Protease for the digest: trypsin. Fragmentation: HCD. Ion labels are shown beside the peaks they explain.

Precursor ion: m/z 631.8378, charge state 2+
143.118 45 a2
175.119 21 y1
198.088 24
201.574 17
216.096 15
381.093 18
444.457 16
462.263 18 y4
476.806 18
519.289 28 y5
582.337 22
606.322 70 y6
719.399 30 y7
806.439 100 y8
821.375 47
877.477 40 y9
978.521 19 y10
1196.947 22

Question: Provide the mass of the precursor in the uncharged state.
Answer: 1261.661 Da, found by subtracting 1.00728 from the m/z and multiplying the difference by 2.

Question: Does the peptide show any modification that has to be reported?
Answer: No modification to report.

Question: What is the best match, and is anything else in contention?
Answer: GINTASISGSISR (confident, 99%)

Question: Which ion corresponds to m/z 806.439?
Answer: m/z 806.439 represents y8, namely the last 8 residues (SISGSISR), charge 1+.

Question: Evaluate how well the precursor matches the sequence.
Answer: The theoretical value, m/z 631.8386, yields a relative error of -1.3 ppm.